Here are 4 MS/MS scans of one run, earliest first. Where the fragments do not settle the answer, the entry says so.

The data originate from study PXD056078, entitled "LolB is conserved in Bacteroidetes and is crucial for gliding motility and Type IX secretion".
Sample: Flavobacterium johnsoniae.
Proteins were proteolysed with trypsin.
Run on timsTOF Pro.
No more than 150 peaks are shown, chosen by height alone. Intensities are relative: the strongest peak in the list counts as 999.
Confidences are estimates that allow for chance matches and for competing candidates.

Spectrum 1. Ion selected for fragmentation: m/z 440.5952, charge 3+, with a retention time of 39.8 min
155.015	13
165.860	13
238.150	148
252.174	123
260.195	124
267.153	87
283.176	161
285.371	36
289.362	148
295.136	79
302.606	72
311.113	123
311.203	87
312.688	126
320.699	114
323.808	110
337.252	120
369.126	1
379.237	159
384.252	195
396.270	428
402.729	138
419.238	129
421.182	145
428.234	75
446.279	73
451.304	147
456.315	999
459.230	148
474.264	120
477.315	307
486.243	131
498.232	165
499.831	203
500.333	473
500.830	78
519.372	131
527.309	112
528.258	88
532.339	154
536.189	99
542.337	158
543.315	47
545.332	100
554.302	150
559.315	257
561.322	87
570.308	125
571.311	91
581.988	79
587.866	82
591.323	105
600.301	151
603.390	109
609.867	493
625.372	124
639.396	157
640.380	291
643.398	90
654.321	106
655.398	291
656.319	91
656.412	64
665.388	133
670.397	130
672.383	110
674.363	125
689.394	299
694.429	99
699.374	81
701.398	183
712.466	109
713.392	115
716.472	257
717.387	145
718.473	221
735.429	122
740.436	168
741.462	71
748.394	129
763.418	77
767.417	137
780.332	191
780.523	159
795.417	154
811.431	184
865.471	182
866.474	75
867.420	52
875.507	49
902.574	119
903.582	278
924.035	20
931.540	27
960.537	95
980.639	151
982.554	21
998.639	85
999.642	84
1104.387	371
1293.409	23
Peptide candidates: {"TGYPK(cam)LFPVLK": "90%"}
Calculated mass: 1318.7649 Da | Taxon: Flavobacterium johnsoniae
Peaks accounted for: y4 456.315, y10^2 609.867, y6 716.472, y8^2 499.831, y7^2 451.304, b6 717.387, y2 260.195, y5 603.390, y8 998.639, y8 iso1 999.642, b6-H2O 699.374

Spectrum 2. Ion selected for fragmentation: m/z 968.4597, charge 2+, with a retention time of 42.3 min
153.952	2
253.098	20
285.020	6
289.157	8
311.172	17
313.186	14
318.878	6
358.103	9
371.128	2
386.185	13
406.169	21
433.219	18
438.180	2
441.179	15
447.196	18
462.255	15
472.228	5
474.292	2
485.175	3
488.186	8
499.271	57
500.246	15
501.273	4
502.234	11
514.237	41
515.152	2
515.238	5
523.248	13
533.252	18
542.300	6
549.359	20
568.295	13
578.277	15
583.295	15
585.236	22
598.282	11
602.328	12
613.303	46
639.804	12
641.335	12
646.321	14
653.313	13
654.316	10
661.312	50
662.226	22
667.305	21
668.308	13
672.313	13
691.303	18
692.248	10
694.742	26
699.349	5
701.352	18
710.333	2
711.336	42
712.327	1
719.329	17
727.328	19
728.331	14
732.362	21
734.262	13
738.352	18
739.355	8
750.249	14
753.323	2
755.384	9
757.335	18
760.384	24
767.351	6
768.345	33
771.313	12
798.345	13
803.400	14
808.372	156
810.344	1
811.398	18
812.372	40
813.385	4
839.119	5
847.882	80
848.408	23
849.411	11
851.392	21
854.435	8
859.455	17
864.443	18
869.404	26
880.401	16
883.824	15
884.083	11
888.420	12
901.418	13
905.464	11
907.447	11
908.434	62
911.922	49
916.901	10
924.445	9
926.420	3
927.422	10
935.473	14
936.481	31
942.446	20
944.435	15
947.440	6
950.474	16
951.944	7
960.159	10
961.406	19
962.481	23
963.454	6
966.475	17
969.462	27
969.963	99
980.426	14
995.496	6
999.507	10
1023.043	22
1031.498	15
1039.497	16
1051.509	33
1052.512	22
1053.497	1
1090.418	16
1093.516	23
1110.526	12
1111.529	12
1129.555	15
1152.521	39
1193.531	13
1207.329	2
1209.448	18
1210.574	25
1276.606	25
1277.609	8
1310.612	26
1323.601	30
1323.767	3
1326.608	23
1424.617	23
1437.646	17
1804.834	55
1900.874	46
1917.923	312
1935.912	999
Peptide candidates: {"IQAWNNGTGSVFFN(-nh3)GANR": "35%", "IQAWNNGTGSVFFNGAN(-nh3)R": "35%"}
Same sequence; the site is what is uncertain.
Peaks accounted for (first sequence): precursor 1935.912, y7 808.372, y16^2 847.882, b4 499.271, y17-H2O 1804.834, y6 661.312, y17^2 911.922, b5 613.303, y5 514.237, y15^2 812.372, y11 1152.521, y10 1051.509, y13 1323.601, y10 iso1 1052.512, b9 942.446, y14 1437.646, y14^2 719.329, b3 313.186, internal QAW 386.185, y13-H2O^2 653.313, b11-NH3 1111.529, b11-H2O 1110.526, y8 907.447, b9-H2O 924.445, y2 289.157, b7-NH3 767.351, y5 iso1 515.238, b6-NH3 710.333

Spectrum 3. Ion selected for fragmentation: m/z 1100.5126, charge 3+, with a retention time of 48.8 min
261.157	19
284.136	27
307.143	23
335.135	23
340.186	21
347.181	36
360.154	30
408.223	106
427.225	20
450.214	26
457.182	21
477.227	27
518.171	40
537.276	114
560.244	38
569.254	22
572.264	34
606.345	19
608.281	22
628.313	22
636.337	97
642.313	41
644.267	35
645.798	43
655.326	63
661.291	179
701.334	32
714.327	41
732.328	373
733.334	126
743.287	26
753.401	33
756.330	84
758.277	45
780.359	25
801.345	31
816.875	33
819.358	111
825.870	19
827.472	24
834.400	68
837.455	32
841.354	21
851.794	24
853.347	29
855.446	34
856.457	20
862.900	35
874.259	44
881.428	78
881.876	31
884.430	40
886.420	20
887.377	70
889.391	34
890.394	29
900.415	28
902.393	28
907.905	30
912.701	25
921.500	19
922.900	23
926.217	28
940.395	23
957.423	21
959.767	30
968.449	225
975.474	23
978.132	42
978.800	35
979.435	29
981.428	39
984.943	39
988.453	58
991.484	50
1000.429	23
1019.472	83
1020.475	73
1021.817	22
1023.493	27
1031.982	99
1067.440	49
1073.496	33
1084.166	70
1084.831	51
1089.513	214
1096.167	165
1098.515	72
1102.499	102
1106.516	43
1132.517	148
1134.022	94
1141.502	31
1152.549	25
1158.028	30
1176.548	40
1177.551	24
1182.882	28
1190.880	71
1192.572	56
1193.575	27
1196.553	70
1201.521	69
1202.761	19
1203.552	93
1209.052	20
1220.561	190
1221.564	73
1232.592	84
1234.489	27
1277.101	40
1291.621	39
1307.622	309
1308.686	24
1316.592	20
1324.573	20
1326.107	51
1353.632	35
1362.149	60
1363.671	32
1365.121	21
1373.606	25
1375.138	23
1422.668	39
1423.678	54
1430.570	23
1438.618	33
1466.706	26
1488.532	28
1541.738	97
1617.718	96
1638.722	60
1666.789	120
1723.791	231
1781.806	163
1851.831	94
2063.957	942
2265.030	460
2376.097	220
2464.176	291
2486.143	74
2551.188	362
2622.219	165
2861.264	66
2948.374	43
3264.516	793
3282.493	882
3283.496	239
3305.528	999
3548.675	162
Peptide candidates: {"GYNPQTASSLSNPNAGGPFDPLESNM(ox)VEFGGK at M+1": "45%", "GYNPQTASSLSNPNAGGPFDPLESN(deam)MIEFGGK at M+2": "20%", "GYNPQTASSLSNPN(deam)AGGPFDPLESNMIEFGGK at M+2": "15%", "GYNPQTASSLSNPNAGGPFDPLESNMIEFGGK at M+3": "5%"}
Peaks accounted for (first sequence): b7 732.328, y23-NH3 2376.097, b12 1220.561, b6 661.291, b7 iso1 733.334, y5 537.276, b8 819.358, y4 408.223, y6 636.337, b10 1019.472, b12 iso1 1221.564, b10 iso1 1020.475, a10 991.484, b11 1106.516, b7-H2O 714.327, b5 560.244, b6-NH3 644.267, b8-H2O 801.345, a3 307.143, b3 335.135, y3 261.157

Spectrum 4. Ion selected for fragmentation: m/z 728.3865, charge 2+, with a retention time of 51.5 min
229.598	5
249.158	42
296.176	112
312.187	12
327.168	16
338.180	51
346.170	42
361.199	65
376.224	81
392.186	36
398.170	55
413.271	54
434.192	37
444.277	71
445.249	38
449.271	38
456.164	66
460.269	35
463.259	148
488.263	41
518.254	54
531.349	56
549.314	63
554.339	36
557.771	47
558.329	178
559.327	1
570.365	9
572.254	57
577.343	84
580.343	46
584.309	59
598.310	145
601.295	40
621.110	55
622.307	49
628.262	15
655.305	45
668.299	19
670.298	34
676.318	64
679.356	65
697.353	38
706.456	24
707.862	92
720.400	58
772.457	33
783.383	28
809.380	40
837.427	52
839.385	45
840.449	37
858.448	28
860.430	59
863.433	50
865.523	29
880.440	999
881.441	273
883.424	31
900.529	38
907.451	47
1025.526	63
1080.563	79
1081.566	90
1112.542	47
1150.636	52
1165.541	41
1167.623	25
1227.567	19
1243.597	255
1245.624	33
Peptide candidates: {"VLYSLPITIQSAE + a sodium ion in place of a proton (+21.982 Da) (site open)": "90%"}
Peaks accounted for: y8 880.440, y8 iso1 881.441, y11 1243.597, b5-H2O 558.329, b4 463.259, y10 iso1 1081.566, b3 376.224, y10 1080.563, y4 456.164, b4-H2O 445.249, y6 670.298, y7 783.383, b5-H2O iso1 559.327